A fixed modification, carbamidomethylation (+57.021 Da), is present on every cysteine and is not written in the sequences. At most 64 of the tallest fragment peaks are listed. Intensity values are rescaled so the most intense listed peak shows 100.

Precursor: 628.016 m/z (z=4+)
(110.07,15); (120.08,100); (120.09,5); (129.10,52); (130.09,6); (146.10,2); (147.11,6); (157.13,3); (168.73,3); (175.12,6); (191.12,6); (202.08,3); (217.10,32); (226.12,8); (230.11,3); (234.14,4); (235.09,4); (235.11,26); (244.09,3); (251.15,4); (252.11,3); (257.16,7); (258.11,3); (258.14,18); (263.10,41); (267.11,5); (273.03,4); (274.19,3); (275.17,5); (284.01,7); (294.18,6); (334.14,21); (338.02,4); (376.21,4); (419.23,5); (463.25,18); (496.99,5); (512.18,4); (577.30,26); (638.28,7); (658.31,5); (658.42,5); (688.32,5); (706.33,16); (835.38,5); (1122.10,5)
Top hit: FDALKDDDSGDHDQNEENSTQK with an M+1 precursor
Confidence: 85%
Also possible: n/a
PTMs: none | Cleavages seen: 9 of 21 | Species: Homo sapiens | Measured neutral mass: 2508.035 Da (M+1 peak) | Residues the ladder does not order: F1-D2, L4-N15
Explained peaks: 110.07 imm. H; 120.08 imm. F; 129.10 y1-H2O; 130.09 y1-NH3; 147.11 y1; 202.08 NS internal; 230.11 TQ internal; 235.11 a2; 244.09 DQ internal; 257.16 y2-H2O; 258.14 y2-NH3; 263.10 b2; 275.17 y2; 334.14 b3; 376.21 y3; 463.25 y4; 577.30 y5; 688.32 y6-H2O; 706.33 y6; 835.38 y7

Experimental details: The material is from Homo sapiens. Protease used: trypsin. Fragmentation mode: HCD.